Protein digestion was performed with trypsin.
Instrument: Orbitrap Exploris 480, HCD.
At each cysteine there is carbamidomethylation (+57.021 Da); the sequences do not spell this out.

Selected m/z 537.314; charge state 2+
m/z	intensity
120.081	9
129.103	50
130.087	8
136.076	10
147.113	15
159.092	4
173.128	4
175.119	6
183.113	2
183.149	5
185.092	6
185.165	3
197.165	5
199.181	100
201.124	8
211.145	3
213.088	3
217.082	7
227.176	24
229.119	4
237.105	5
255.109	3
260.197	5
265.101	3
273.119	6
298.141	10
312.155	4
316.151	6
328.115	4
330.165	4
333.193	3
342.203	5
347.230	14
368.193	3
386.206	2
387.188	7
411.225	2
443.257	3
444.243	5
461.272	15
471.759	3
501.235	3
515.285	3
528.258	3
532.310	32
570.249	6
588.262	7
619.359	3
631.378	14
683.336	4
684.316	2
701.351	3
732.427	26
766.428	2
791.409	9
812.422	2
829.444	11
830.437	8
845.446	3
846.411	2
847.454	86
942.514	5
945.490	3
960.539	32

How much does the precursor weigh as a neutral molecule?
Result 1072.613 Da; calc: (m/z − 1.00728) × 2.

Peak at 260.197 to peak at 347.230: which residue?
The gap is 87.033, which matches serine (S), residue mass 87.032.

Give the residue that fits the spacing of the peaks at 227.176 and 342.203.
Difference 115.027, in line with aspartate (D) (residue mass 115.027).

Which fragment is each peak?
147.113 = y1; 260.197 = y2; 347.230 = y3; 461.272 = y4; 532.310 = y5; 631.378 = y6; 732.427 = y7; 847.454 = y8; 960.539 = y9; 227.176 = b2; 342.203 = b3; 129.103 = y1-H2O; 130.087 = y1-NH3; 444.243 = y4-NH3; 515.285 = y5-NH3; 829.444 = y8-H2O; 199.181 = a2; 173.128 = TV-CO internal; 183.113 = TV-H2O internal; 201.124 = TV internal; 217.082 = DT internal; 229.119 = LD internal; 255.109 = ANS-H2O internal; 273.119 = ANS internal; 298.141 = DTV-H2O internal; 312.155 = LDT-H2O internal; 316.151 = DTV internal; 330.165 = LDT internal; 386.206 = TVAN internal; 387.188 = DTVA internal

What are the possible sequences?
ILDTVANSLK
Assignment confidence: 99%
Next best: none

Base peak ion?
Peak at m/z 199.181, assigned a2: the first 2 residues (IL), charge 1+, minus CO.

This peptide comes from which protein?
Putative cuticle protein (BmorCPG21, C0H6E8), residues 241 to 250; the same sequence is also encoded elsewhere (other genes: 1).